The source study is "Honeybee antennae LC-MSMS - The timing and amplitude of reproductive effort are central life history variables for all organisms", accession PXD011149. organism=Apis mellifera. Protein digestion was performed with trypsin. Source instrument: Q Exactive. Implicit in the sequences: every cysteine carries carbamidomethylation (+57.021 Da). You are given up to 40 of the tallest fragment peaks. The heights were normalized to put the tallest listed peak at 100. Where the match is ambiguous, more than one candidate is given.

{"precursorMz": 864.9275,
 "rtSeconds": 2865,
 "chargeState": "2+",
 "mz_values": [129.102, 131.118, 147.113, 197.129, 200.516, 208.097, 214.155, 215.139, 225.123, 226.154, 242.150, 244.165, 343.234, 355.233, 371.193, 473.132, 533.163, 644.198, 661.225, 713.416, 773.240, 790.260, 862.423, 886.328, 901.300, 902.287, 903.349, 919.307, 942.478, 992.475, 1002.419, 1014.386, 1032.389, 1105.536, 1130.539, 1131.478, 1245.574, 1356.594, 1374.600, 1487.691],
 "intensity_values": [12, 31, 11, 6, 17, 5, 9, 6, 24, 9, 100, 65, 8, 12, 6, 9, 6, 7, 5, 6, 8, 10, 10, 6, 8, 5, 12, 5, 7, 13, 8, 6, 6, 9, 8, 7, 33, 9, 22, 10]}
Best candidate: LQIEN[Deamidated]GMNDQELVPK (confidence 99%)
Intensity explained: 64%
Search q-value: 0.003
Source protein: Uncharacterized protein LOC725439 (LOC725439, A0A7M7IGK5)
Protein positions: 104-118
Observed mass: 1727.840 Da
Order taken from the database: L1-Q2, G6-M7, N8-D9, Q10-L12
Peak identities: 129.102: y1-H2O | 147.113: y1 | 197.129: int VP | 214.155: a2 | 225.123: b2-NH3 | 226.154: y2-H2O | 242.150: b2 | 244.165: y2 | 343.234: y3 | 355.233: b3 | 371.193: int QIE | 713.416: y6 | 942.478: y8 | 1130.539: y10 | 1245.574: y11 | 1356.594: y12-H2O | 1374.600: y12 | 1487.691: y13